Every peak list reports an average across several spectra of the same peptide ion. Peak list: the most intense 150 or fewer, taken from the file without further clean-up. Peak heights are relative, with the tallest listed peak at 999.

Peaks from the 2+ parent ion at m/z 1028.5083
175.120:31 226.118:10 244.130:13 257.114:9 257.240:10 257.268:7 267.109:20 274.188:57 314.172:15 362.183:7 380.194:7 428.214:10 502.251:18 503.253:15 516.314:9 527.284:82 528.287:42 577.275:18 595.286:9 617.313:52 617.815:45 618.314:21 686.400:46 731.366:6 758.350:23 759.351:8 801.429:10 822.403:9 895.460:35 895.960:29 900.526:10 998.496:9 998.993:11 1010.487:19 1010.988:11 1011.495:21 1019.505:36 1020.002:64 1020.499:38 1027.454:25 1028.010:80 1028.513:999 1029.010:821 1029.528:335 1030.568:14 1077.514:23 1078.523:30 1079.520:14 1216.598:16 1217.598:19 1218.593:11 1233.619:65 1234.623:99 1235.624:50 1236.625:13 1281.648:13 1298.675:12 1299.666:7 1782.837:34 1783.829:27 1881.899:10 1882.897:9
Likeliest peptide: HEIGSAYPGDEVREIEVR (0.99)
PTMs: none; Formula: C88H138N26O31; Theoretical neutral mass: 2055.0021 Da; Matched intensity: 75%; Backbone bonds with an ion: 8 of 17; Protein's organism: Escherichia coli
Marked peaks:
- y1, 175.120
- b2, 267.109
- y2, 274.188
- b3-H2O, 362.183
- b3, 380.194
- y4, 516.314
- internal-REIE, 528.287
- b6-H2O, 577.275
- b6, 595.286
- y12^2, 731.366
- b7, 758.350
- b7+i, 759.351
- y16^2, 895.460
- y16^2+i, 895.960
- y7, 900.526
- precursor-H2O^2, 1019.505
- precursor-NH3^2, 1020.002
- precursor-NH3^2+i, 1020.499
- precursor^2, 1028.513
- precursor^2+i, 1029.010
- precursor^2+2i, 1029.528
- y11-NH3, 1281.648
- y11, 1298.675
- y11+i, 1299.666
- b16, 1782.837
- b16+i, 1783.829
- b17, 1881.899
- b17+i, 1882.897

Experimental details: Material from Escherichia coli was analysed. Fragmented using HCD.